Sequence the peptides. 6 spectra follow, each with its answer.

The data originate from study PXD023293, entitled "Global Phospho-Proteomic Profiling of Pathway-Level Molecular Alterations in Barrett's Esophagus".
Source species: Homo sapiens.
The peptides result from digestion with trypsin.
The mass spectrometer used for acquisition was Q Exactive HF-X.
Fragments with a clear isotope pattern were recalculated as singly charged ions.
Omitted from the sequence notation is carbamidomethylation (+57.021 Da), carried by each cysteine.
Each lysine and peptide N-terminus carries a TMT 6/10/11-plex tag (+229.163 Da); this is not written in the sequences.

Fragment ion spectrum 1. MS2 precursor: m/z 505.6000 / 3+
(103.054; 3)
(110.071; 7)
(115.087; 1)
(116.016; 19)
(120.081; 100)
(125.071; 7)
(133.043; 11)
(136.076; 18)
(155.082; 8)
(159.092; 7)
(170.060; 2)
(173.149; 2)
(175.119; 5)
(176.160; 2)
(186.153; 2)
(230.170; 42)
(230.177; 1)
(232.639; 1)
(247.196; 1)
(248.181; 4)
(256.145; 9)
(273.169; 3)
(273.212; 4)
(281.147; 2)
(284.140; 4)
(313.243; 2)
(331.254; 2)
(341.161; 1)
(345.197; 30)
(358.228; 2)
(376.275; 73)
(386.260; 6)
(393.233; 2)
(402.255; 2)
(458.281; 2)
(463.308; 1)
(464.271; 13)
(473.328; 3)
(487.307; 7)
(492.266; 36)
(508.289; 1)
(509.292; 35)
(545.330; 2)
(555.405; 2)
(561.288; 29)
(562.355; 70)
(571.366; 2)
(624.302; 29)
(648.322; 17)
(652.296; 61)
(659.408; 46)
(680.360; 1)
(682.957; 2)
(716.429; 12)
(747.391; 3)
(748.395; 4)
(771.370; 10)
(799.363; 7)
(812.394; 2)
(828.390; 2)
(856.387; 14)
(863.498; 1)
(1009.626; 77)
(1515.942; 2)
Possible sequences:
- DFCFGPWK (confidence 99%)
Share of listed intensity explained: 67%
Precursor neutral mass: 1513.778 Da
Explained peaks: 376.275 = y1 +K; 562.355 = y2 +W; 659.408 = y3 +P; 716.429 = y4 +G; 863.498 = y5 +F; 345.197 = b1 +D; 492.266 = b2 +F; 652.296 = b3 +C; 799.363 = b4 +F; 856.387 = b5 +G; 545.330 = y2-NH3; 273.169 = y2-NH3++; 464.271 = a2; 624.302 = a3; 771.370 = a4; 828.390 = a5; 155.082 = internal-GP; 256.145 = internal-PW-CO; 284.140 = internal-PW; 341.161 = internal-GPW; 120.081 = Imm-F; 133.043 = Imm-C(cam); 159.092 = Imm-W; 230.170 = whole tag

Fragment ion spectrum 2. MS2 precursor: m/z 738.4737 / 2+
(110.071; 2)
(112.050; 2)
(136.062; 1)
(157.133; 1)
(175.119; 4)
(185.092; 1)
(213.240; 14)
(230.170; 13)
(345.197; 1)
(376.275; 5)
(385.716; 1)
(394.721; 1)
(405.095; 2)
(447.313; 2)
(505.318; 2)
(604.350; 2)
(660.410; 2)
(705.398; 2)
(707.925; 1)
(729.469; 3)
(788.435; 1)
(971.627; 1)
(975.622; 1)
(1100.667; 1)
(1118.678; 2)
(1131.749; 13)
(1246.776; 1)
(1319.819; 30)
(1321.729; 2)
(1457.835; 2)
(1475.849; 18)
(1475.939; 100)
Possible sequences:
- DKGLVEK (confidence 85%)
Share of listed intensity explained: 59%
Precursor neutral mass: 1474.933 Da
Explained peaks: 376.275 = y1 +K; 505.318 = y2 +E; 1131.749 = y6; 345.197 = b1 +D; 971.627 = b5; 1100.667 = b6 +E; 729.469 = parent-H2O++; 1475.939 = parent; 230.170 = whole tag

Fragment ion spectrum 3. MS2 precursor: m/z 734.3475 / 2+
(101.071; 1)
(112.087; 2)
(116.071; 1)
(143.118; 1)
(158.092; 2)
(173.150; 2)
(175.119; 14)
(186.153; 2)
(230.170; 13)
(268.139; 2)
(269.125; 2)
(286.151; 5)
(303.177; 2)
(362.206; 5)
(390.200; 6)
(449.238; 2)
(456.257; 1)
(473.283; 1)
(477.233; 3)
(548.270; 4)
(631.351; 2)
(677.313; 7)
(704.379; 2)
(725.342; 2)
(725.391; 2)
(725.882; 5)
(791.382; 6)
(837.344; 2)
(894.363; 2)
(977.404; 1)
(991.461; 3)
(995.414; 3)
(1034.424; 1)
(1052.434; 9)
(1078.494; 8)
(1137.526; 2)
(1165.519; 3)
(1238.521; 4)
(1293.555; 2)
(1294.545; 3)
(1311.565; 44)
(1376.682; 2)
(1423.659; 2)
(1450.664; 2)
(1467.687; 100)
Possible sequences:
- CSAECGTGIQR (confidence 99%)
Share of listed intensity explained: 73%
Precursor neutral mass: 1466.680 Da
Explained peaks: 175.119 = y1 +R; 303.177 = y2 +Q; 473.283 = y4 +GI; 631.351 = y6 +GT; 791.382 = y7 +C; 991.461 = y9 +AE; 1078.494 = y10 +S; 390.200 = b1 +C; 477.233 = b2 +S; 548.270 = b3 +A; 677.313 = b4 +E; 837.344 = b5 +C; 894.363 = b6 +G; 995.414 = b7 +T; 1052.434 = b8 +G; 1165.519 = b9 +I; 158.092 = y1-NH3; 286.151 = y2-NH3; 456.257 = y4-NH3; 977.404 = b7-H2O; 1034.424 = b8-H2O; 362.206 = a1; 449.238 = a2; 1137.526 = a9; 725.342 = parent-H2O++; 1467.687 = parent; 101.071 = Imm-Q; 112.087 = Imm-R-NH3; 230.170 = whole tag

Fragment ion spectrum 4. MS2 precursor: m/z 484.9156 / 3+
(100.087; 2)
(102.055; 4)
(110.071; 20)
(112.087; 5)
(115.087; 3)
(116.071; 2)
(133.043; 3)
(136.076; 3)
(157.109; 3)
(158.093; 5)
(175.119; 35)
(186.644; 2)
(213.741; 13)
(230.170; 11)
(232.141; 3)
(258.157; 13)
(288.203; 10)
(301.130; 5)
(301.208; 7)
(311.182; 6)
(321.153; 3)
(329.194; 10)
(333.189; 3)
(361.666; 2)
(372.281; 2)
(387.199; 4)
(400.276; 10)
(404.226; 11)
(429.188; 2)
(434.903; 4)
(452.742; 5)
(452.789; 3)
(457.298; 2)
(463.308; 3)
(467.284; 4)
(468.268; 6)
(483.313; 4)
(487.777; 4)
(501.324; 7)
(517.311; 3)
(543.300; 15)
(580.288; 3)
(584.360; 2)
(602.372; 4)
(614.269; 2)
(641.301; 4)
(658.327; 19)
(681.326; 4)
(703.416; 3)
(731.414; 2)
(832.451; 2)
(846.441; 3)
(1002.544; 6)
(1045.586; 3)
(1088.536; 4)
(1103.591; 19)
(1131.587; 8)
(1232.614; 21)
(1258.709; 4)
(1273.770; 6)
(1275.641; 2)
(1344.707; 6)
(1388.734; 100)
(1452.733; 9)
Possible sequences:
- AVTTEDREM[Oxidation]R (confidence 99%)
Share of listed intensity explained: 42%
Precursor neutral mass: 1451.725 Da
Explained peaks: 175.119 = y1 +R; 361.666 = y5++; 301.208 = b1 +A; 400.276 = b2 +V; 501.324 = b3 +T; 602.372 = b4 +T; 731.414 = b5 +E; 846.441 = b6 +D; 1002.544 = b7 +R; 1131.587 = b8 +E; 157.109 = y1-H2O; 158.093 = y1-NH3; 258.157 = y2-CH4SO; 387.199 = y3-CH4SO; 543.300 = y4-CH4SO; 658.327 = y5-CH4SO; 1088.536 = y9-CH4SO; 483.313 = b3-H2O; 584.360 = b4-H2O; 372.281 = a2; 703.416 = a5; 1103.591 = a8; 1452.733 = parent; 102.055 = Imm-E; 112.087 = Imm-R-NH3; 230.170 = whole tag

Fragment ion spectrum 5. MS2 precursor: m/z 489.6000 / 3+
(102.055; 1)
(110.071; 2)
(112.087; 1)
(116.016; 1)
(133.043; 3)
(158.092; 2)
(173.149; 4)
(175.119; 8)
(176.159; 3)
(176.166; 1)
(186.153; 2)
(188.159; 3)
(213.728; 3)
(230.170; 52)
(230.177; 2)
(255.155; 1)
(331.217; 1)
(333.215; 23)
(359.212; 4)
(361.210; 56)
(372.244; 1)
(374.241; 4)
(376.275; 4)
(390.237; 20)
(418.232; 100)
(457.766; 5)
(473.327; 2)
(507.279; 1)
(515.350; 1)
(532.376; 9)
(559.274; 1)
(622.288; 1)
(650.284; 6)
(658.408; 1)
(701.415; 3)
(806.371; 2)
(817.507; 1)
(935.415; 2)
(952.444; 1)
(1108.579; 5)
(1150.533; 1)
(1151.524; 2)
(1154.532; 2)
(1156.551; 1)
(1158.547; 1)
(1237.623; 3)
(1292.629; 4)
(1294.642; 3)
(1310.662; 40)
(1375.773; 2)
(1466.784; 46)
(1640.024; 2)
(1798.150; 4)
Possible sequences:
- EMCVGEKR (confidence 90%)
Share of listed intensity explained: 32%
Precursor neutral mass: 1465.778 Da
Explained peaks: 175.119 = y1 +R; 532.376 = y2 +K; 331.217 = y3++ +E; 817.507 = y5 +VG; 1108.579 = y7 +MC; 359.212 = b1 +E; 650.284 = b3 +MC; 806.371 = b5 +VG; 935.415 = b6 +E; 158.092 = y1-NH3; 515.350 = y2-NH3; 701.415 = y4-NH3; 622.288 = a3; 1466.784 = parent; 102.055 = Imm-E; 112.087 = Imm-R-NH3; 133.043 = Imm-C(cam); 230.170 = whole tag

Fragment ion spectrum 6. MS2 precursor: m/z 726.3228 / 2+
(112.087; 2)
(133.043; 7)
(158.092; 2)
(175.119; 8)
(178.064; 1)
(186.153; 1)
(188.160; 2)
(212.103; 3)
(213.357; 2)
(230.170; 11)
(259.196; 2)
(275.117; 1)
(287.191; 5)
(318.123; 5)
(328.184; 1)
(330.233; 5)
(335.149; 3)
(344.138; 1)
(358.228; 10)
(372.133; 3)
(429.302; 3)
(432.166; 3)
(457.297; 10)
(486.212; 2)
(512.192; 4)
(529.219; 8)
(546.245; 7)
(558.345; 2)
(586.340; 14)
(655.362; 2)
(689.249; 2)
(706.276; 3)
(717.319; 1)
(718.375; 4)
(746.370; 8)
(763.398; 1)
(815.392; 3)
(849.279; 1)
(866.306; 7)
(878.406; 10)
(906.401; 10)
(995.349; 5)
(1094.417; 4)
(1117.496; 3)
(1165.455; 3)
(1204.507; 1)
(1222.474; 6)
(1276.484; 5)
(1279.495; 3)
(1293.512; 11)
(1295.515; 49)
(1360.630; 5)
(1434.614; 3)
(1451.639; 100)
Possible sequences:
- GAVECCPNCR (confidence 99%)
Share of listed intensity explained: 72%
Precursor neutral mass: 1450.631 Da
Explained peaks: 175.119 = y1 +R; 335.149 = y2 +C; 546.245 = y4 +PN; 706.276 = y5 +C; 866.306 = y6 +C; 995.349 = y7 +E; 1094.417 = y8 +V; 1165.455 = y9 +A; 287.191 = b1 +G; 358.228 = b2 +A; 457.297 = b3 +V; 586.340 = b4 +E; 746.370 = b5 +C; 906.401 = b6 +C; 1117.496 = b8 +PN; 158.092 = y1-NH3; 318.123 = y2-NH3; 432.166 = y3-NH3; 529.219 = y4-NH3; 689.249 = y5-NH3; 849.279 = y6-NH3; 259.196 = a1; 330.233 = a2; 429.302 = a3; 558.345 = a4; 718.375 = a5; 878.406 = a6; 717.319 = parent-H2O++; 1451.639 = parent; 372.133 = internal-CPN; 112.087 = Imm-R-NH3; 133.043 = Imm-C(cam); 230.170 = whole tag